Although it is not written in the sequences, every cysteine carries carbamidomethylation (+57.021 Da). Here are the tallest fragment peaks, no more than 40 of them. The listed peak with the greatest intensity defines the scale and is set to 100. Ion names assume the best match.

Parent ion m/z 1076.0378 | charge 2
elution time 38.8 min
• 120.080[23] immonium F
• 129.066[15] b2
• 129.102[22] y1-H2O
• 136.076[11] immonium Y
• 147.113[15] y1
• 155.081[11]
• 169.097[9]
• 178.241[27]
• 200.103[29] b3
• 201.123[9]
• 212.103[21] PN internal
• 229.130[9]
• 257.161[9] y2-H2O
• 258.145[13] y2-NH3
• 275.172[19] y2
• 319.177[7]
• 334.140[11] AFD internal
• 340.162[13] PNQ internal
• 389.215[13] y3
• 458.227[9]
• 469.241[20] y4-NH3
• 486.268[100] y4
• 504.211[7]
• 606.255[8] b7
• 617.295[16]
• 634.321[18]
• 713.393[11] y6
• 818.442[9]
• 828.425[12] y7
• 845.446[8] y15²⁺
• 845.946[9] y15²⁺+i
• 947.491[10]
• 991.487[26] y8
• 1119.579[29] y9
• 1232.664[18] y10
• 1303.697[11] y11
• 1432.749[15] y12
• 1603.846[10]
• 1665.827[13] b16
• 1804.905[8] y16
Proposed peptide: GAAFDSGIEAIKYDNLPNQK (prob. 99%)
Molecular formula: C95H147N25O32 | Cleavages seen: 16 of 19 | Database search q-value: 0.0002 | Measured neutral mass: 2150.061 Da | Specificity: one end was not made by the enzyme

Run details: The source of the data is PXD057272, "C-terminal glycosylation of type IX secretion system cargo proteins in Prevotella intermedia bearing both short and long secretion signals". The sample originates from Prevotella intermedia ATCC 25611 = DSM 20706. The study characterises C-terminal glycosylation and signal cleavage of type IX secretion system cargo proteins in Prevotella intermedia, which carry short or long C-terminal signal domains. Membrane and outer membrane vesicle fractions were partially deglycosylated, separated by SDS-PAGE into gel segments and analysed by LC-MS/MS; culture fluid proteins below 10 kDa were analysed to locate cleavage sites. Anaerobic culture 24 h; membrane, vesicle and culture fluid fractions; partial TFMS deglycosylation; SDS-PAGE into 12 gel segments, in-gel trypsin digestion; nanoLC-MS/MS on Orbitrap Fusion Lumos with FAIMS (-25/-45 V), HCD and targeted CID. Sample conditions: strain: ATCC 25611; medium: brain-heart infusion and tryptic soy broth with hemin, vitamin K and cysteine; time: 24 h growth. enzyme=trypsin. These spectra were measured on Orbitrap Fusion Lumos.